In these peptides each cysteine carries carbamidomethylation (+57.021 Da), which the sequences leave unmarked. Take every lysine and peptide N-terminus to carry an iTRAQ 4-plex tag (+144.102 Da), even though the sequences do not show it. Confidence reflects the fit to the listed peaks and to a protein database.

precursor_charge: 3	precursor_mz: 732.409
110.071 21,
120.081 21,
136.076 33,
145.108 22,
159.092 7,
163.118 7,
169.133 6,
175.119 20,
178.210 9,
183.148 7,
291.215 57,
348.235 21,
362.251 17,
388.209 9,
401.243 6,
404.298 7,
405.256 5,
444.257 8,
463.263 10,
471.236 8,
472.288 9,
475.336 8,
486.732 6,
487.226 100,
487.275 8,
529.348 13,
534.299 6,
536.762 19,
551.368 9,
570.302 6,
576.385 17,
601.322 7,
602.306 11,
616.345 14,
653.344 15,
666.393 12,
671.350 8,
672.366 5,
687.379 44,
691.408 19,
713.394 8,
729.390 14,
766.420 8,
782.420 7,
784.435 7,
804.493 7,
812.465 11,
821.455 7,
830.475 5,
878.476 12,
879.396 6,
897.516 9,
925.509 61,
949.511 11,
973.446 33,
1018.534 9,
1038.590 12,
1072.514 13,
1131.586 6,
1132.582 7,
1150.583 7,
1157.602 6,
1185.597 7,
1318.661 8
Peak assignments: 291.215 = y1; 362.251 = y2; 475.336 = y3; 576.385 = y4; 691.408 = y5; 804.493 = y6; 529.348 = b4; 821.455 = b6; 878.476 = b7; 949.511 = b8; 1150.583 = b10; 1018.534 = b9-H2O; 1132.582 = b10-H2O; 136.076 = imm Y; 145.108 = intact tag
Peptide call: IGTIYEGASNIQLN[Deamidated]TIAK
Certainty: high, 99%
Other contenders: none
Formula: C92[13C]6H163N23[15N]2O31 | Monoisotopic mass: 2194.2089 Da | Backbone bonds with an ion: 11 of 17 | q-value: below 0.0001 | Protein match: Short/branched chain specific acyl-CoA dehydrogenase, mitochondrial (Acadsb, Q9DBL1) | Protein's organism: Mus musculus | Precursor neutral mass: 2194.205 Da

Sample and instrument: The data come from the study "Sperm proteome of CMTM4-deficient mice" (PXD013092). organism=Mus musculus. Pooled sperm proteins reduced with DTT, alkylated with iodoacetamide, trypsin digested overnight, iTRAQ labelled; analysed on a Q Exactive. Digested with trypsin. Measurements were performed with Q Exactive as the instrument.